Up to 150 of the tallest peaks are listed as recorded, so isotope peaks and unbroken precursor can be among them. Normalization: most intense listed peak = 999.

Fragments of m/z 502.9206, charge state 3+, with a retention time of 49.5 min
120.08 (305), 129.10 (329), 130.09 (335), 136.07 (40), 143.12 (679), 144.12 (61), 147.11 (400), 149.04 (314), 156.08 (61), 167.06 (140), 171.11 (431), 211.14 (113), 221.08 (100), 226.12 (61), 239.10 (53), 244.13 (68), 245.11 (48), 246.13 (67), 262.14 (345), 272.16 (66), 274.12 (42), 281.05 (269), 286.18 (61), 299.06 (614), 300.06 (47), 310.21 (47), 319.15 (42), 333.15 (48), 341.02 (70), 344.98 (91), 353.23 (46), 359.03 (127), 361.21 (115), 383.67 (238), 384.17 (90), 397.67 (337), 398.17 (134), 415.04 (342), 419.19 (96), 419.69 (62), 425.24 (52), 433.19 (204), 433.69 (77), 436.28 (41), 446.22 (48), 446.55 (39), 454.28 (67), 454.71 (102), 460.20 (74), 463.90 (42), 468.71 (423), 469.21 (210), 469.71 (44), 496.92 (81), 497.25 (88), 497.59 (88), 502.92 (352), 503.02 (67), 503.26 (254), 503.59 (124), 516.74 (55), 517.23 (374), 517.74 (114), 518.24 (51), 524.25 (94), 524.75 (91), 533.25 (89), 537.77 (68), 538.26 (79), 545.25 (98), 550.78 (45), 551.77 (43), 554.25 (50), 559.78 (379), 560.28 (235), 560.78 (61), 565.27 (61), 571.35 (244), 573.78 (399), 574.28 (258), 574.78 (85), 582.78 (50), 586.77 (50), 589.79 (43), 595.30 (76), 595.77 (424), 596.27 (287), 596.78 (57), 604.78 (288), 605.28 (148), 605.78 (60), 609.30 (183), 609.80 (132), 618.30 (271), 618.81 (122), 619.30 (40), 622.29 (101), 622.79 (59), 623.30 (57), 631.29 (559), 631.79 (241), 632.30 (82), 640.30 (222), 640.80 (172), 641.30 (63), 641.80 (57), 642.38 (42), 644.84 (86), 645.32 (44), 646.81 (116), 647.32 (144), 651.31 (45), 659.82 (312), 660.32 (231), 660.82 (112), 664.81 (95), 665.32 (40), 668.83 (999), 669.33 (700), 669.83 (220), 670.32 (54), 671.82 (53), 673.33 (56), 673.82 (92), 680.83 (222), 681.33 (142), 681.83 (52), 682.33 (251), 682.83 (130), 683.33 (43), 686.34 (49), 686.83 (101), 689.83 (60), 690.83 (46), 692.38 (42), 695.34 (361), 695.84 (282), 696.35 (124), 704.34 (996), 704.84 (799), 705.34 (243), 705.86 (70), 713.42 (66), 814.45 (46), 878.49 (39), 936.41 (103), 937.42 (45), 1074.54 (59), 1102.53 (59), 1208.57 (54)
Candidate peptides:
- VATGLGQEAAPLVDK with a calcium ion in place of two protons (+37.947 Da); the site is not settled | probable
From protein: Apolipoprotein A-II (apoa2, A0A8C4DAE6); Location: 90-104; Taxon: Dicentrarchus labrax; Neutral mass: 1505.740 Da
Assigned peaks: y1 (147.11); y2 (262.14); y3 (361.21); y5 (571.35); y5^2 (286.18); y6 (642.38); y7 (713.42); y10^2 (533.25); y11^2 (589.79); y12^2 (618.30); y13^2 (668.83); y13^3 (446.22); y14^2 (704.34); b2 (171.11); b3 (272.16); b10 (936.41); y1-H2O (129.10); y1-NH3 (130.09); y2-H2O (244.13); y2-NH3 (245.11); y10-H2O^2 (524.25); y12-H2O^2 (609.30); y13-H2O^2 (659.82); y14-H2O^2 (695.34); a2 (143.12); p-H2O^3 (496.92); p-NH3^3 (497.25); p^3 (502.92); int PLV (310.21); int PLVD (425.24); a2 iso1 (144.12); y13^3 iso1 (446.55); p-NH3^3 iso1 (497.59); p^3 iso1 (503.26); p^3 iso2 (503.59); y10-H2O^2 iso1 (524.75); y12-H2O^2 iso1 (609.80); y12^2 iso1 (618.81); y12^2 iso2 (619.30); y13-H2O^2 iso1 (660.32); y13-H2O^2 iso2 (660.82); y13^2 iso1 (669.33); y13^2 iso2 (669.83); y13^2 iso3 (670.32); y14-H2O^2 iso1 (695.84); y14-H2O^2 iso2 (696.35); y14^2 iso1 (704.84); y14^2 iso2 (705.34); b10 iso1 (937.42)

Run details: organism=Dicentrarchus labrax. Sample details: material: blood serum. Cleaved with trypsin. The spectra were recorded on Orbitrap Exploris 480.